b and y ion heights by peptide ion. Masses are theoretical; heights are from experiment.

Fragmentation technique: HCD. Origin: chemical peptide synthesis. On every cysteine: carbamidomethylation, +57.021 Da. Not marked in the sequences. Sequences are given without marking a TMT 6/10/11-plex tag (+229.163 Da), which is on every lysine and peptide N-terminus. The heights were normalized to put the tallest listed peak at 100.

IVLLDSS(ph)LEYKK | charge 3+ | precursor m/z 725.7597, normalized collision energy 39
[
m/z=343.254, rel=100, id=b(1)
m/z=367.270, rel=10, id=y(2)^2
m/z=376.276, rel=72, id=y(1)
m/z=442.323, rel=72, id=b(2)
m/z=448.802, rel=31, id=y(3)^2
m/z=513.323, rel=12, id=y(4)^2
m/z=555.407, rel=60, id=b(3)
m/z=569.865, rel=25, id=y(5)^2
m/z=668.491, rel=21, id=b(4)
m/z=733.534, rel=8, id=y(2)
m/z=783.518, rel=52, id=b(5)
m/z=896.597, rel=11, id=y(3)
m/z=1025.640, rel=9, id=y(4)
]

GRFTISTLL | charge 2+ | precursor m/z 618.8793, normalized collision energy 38
[
m/z=132.102, rel=12, id=y(1)
m/z=245.186, rel=27, id=y(2)
m/z=346.208, rel=11, id=b(4)^2
m/z=402.750, rel=8, id=b(5)^2
m/z=443.293, rel=5, id=b(2)
m/z=446.266, rel=32, id=b(6)^2
m/z=496.790, rel=100, id=b(7)^2
m/z=553.332, rel=62, id=b(8)^2
m/z=590.361, rel=3, id=b(3)
m/z=691.409, rel=3, id=b(4)
m/z=804.493, rel=7, id=b(5)
m/z=891.525, rel=8, id=b(6)
m/z=950.567, rel=1, id=y(8)
m/z=992.573, rel=23, id=b(7)
m/z=1105.657, rel=4, id=b(8)
]

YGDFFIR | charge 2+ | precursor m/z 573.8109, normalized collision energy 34
[
m/z=175.119, rel=64, id=y(1)
m/z=288.203, rel=3, id=y(2)
m/z=393.234, rel=7, id=b(1)
m/z=435.271, rel=3, id=y(3)
m/z=450.255, rel=3, id=b(2)
m/z=565.282, rel=100, id=b(3)
m/z=582.340, rel=93, id=y(4)
m/z=712.350, rel=47, id=b(4)
m/z=754.388, rel=14, id=y(6)
m/z=859.419, rel=61, id=b(5)
m/z=972.503, rel=19, id=b(6)
]

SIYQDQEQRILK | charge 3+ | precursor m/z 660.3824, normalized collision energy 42
[
m/z=317.202, rel=97, id=b(1)
m/z=376.276, rel=100, id=y(1)
m/z=379.776, rel=5, id=y(4)^2
m/z=430.286, rel=97, id=b(2)
m/z=443.805, rel=71, id=y(5)^2
m/z=489.360, rel=88, id=y(2)
m/z=508.327, rel=7, id=y(6)^2
m/z=572.356, rel=86, id=y(7)^2
m/z=593.350, rel=62, id=b(3)
m/z=602.444, rel=52, id=y(3)
m/z=629.869, rel=7, id=y(8)^2
m/z=689.352, rel=17, id=b(9)^2
m/z=693.899, rel=5, id=y(9)^2
m/z=721.408, rel=31, id=b(4)
m/z=745.894, rel=3, id=b(10)^2
m/z=758.545, rel=2, id=y(4)
m/z=775.430, rel=19, id=y(10)^2
m/z=802.436, rel=7, id=b(11)^2
m/z=831.972, rel=7, id=y(11)^2
m/z=836.435, rel=69, id=b(5)
m/z=886.604, rel=3, id=y(5)
m/z=964.494, rel=12, id=b(6)
m/z=1093.536, rel=12, id=b(7)
m/z=1143.705, rel=3, id=y(7)
m/z=1221.595, rel=3, id=b(8)
m/z=1258.732, rel=3, id=y(8)
m/z=1386.790, rel=3, id=y(9)
m/z=1549.854, rel=2, id=y(10)
]

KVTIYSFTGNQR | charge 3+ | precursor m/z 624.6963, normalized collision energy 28
[
m/z=175.119, rel=23, id=y(1)
m/z=294.218, rel=29, id=b(1)^2
m/z=303.178, rel=11, id=y(2)
m/z=343.752, rel=39, id=b(2)^2
m/z=394.276, rel=100, id=b(3)^2
m/z=450.818, rel=98, id=b(4)^2
m/z=474.242, rel=18, id=y(4)
m/z=532.349, rel=67, id=b(5)^2
m/z=575.290, rel=30, id=y(5)
m/z=575.865, rel=51, id=b(6)^2
m/z=649.400, rel=35, id=b(7)^2
m/z=699.924, rel=27, id=b(8)^2
m/z=722.358, rel=27, id=y(6)
m/z=728.434, rel=14, id=b(9)^2
m/z=785.456, rel=16, id=b(10)^2
m/z=809.390, rel=55, id=y(7)
m/z=972.453, rel=42, id=y(8)
m/z=1085.537, rel=17, id=y(9)
m/z=1186.585, rel=15, id=y(10)
]